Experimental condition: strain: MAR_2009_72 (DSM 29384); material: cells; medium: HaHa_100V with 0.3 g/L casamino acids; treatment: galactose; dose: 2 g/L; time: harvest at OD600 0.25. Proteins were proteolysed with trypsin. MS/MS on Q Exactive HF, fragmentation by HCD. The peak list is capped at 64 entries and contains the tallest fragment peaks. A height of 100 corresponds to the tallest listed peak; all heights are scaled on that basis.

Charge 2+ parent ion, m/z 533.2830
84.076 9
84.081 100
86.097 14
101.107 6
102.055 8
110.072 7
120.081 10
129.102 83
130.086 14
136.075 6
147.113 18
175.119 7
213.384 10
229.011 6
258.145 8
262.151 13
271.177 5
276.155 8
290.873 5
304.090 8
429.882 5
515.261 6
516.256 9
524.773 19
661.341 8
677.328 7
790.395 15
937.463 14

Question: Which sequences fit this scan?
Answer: KFENASIEK [99%]

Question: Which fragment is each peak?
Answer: y1 +K (147.11), y2 +E (276.16), y6 (661.34), y8 +FE (937.46), b6 (677.33), y1-H2O (129.10), y1-NH3 (130.09), y2-H2O (258.15), a1 (101.11), precursor-NH3++ (524.77), Imm-K-NH3 (84.08), Imm-L/I (86.10), Imm-E (102.06), Imm-F (120.08)

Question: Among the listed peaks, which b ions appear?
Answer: b6.